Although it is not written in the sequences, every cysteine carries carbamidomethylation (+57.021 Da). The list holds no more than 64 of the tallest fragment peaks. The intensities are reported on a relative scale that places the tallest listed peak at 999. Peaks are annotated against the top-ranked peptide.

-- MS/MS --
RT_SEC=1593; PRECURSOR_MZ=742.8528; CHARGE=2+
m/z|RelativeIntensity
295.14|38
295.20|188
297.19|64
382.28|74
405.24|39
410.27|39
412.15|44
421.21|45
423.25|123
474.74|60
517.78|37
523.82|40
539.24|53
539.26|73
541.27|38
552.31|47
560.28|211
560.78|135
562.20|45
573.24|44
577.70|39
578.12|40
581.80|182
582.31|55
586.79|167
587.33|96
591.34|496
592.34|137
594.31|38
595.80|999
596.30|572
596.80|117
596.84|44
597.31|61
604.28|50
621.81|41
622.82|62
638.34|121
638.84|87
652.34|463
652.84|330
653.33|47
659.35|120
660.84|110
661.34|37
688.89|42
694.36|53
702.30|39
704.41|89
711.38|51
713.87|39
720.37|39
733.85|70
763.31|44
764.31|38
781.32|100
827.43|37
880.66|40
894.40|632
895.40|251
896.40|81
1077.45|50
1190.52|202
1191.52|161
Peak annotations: 295.20 y(2); 405.24 y(4)-H2O; 423.25 y(4); 560.28 b(12)++; 573.24 y(6)-H2O; 591.34 y(6); 592.34 y(6) M+1; 595.80 b(13)++; 652.34 b(7); 704.41 y(7); 733.85 parent-H2O++; 763.31 b(8)-H2O; 781.32 b(8); 894.40 b(9); 895.40 b(9) M+1; 1190.52 b(13); 1191.52 b(13) M+1
Best match: SHEGPGSELPAGALY
Confidence: strong
PTMs: none
Intensity explained: 53%
Bonds covered: 6 of 14
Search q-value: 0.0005
Species: Homo sapiens
Observed mass: 1483.691 Da
Residues the ladder does not order: S1-S7, P10-A11, L14-Y15

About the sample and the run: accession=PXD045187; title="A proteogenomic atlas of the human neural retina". The sample derives from Homo sapiens. Conditions of this sample: material: neural retina; clinical group: healthy (no visual impairment). Digestion: chymotrypsin. Instrument | timsTOF Pro 2. Fragments were measured at unit resolution, so match them within 0.5 m/z.